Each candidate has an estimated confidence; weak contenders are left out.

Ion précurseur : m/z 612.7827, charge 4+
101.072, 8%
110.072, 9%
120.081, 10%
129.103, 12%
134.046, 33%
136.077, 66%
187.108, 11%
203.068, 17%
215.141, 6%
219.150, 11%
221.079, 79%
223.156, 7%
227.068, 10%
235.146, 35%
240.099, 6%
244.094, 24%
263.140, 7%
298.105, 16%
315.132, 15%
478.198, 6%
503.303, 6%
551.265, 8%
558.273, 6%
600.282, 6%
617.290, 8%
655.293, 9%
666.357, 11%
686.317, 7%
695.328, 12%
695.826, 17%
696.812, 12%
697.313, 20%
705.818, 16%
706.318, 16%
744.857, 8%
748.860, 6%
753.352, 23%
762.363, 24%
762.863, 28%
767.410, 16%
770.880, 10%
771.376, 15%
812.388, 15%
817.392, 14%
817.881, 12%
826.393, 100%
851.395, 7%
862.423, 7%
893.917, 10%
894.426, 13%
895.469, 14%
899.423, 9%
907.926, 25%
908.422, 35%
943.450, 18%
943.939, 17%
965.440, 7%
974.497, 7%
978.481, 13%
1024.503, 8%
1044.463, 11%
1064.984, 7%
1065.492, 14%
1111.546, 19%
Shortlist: {"YVGTHEYGHHQTLQYAQDVSD": "high, 99%"}
Formula: C107H150N30O37
Calculated monoisotopic mass: 2447.0778 Da
Precursor mass error: +9.7 ppm
Share of listed intensity explained: 68%
Measured neutral mass: 2447.102 Da
Peptide ends: one end was not made by the enzyme
Residues whose order the peaks leave open: Y1-V2, G3-H5, E6-H9, H10-Q11, Q17-D18
Fragment ions: {"134.046": "y1", "221.079": "y2", "263.140": "b2", "558.273": "b5", "1044.463": "b9", "655.293": "b11++", "705.818": "b12++", "762.363": "b13++", "826.393": "b14++", "551.265": "b14+++", "907.926": "b15++", "943.450": "b16++", "1064.984": "b18++", "203.068": "y2-H2O", "696.812": "b12-H2O++", "697.313": "b12-NH3++", "753.352": "b13-H2O++", "817.392": "b14-H2O++", "817.881": "b14-NH3++", "235.146": "a2", "187.108": "VS internal", "215.141": "TL internal", "244.094": "QD internal", "315.132": "AQD internal", "478.198": "YAQD internal", "101.072": "imm(Q)", "110.072": "imm(H)", "136.077": "imm(Y)", "706.318": "b12++ 13C", "762.863": "b13++ 13C", "908.422": "b15++ 13C", "1065.492": "b18++ 13C"}

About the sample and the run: The peptides come from proteins digested with trypsin. Instrument used: Orbitrap Fusion Lumos. Fragmentation used: HCD.